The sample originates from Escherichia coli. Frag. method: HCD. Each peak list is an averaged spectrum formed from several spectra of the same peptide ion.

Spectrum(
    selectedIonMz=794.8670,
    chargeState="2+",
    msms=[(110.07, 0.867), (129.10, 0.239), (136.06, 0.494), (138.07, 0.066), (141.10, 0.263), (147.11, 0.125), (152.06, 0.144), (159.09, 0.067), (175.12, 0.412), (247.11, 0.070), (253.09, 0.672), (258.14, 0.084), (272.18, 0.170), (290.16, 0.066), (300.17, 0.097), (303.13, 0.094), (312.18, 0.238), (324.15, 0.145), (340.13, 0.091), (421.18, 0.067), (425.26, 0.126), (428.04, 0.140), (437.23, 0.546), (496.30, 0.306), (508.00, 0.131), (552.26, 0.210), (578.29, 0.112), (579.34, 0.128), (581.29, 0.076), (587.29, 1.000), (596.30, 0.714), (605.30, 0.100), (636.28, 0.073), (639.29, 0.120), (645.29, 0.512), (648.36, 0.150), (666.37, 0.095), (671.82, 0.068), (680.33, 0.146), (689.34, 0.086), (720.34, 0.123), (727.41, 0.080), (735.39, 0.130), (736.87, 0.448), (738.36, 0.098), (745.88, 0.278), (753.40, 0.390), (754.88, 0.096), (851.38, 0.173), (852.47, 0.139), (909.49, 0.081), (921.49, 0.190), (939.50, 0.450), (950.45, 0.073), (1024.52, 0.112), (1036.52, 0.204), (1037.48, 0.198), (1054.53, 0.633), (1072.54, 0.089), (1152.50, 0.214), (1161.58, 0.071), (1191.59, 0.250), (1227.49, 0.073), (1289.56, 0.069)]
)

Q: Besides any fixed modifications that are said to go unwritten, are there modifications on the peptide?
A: Yes. Present: phosphorylation on T9.

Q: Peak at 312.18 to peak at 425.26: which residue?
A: The peaks are 113.08 apart, matching leucine or isoleucine (L/I) with residue mass 113.08.

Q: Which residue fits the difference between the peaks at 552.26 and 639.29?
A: The separation is 87.03, consistent with serine (S) at residue mass 87.03.

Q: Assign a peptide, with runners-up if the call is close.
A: LWHDSVSST(ph)ALHR - 0.85 or LWHDSVSS(ph)TALHR - 0.15
The fragments leave the site open.

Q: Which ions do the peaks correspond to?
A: 110.07 is immonium H, 159.09 is immonium W, 175.12 is y1, 253.09 is int HD, 272.18 is a2, 300.17 is b2, 312.18 is y2, 324.15 is int WH, 340.13 is int HDS, 425.26 is y3, 437.23 is b3, 496.30 is y4, 552.26 is b4, 579.34 is y5-H3PO4, 596.30 is y11-H3PO4^2, 636.28 is y11-H2O^2, 639.29 is b5, 645.29 is y11^2, 666.37 is y6-H3PO4, 689.34 is y12-H3PO4^2, 720.34 is b6-H2O, 738.36 is b6, 745.88 is prec-H3PO4^2, 753.40 is y7-H3PO4, 851.38 is y7, 852.47 is y8-H3PO4, 939.50 is y9-H3PO4, 950.45 is y8, 1037.48 is y9, 1054.53 is y10-H3PO4, 1152.50 is y10, 1191.59 is y11-H3PO4, 1289.56 is y11

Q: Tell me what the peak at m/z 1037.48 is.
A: The peak at m/z 1037.48 is y9: the last 9 residues (SVSSTALHR), charge 1+.

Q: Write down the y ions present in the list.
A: y1, y2, y3, y4, y7, y8, y9, y10 and y11.